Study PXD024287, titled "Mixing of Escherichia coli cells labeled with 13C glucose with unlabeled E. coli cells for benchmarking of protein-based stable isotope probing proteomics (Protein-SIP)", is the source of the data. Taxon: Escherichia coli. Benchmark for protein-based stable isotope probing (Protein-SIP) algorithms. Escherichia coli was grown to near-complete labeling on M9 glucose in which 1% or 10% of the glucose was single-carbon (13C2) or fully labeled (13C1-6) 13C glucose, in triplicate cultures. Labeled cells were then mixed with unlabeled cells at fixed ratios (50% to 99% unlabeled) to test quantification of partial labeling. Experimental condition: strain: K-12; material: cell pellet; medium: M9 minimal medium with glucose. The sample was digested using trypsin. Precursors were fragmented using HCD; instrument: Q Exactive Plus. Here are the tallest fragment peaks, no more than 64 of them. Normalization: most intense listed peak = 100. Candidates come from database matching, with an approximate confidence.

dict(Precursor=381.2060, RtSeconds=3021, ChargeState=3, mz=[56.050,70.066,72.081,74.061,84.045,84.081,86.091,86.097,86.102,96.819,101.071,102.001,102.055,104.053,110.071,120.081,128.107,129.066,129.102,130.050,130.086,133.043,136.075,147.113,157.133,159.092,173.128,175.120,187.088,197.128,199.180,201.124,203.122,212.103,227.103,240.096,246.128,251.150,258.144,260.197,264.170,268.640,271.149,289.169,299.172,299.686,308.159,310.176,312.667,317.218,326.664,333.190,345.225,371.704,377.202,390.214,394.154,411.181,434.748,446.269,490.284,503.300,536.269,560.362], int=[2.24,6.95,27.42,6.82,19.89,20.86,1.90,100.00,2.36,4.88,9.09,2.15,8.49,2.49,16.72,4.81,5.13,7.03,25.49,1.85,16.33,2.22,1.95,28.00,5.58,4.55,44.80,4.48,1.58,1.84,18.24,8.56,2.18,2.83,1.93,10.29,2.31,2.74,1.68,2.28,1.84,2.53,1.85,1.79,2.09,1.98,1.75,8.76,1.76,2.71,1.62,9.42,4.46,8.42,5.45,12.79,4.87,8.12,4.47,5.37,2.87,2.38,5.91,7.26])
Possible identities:
- C[Carbamidomethyl]LHLQLTEK - confident
Modifications: carbamidomethylation on C1
Molecular formula: C49H84N14O15S
Calculated monoisotopic mass: 1140.5961 Da
Mass error: +0.0 ppm
Intensity explained: 51%
Taxon: Escherichia coli
Observed mass: 1140.596 Da
What each peak is: y1 (147.11), y1^2 (74.06), y3 (377.20), y4 (490.28), y7^2 (434.75), b3 (411.18), b5^2 (326.66), y1-H2O (129.10), y1-NH3 (130.09), y2-H2O (258.14), a1 (133.04), a2 (246.13), immonium E-H2O (84.05), immonium K-NH3 (84.08), immonium L/I (86.10), immonium Q (101.07), immonium E (102.06), immonium H (110.07)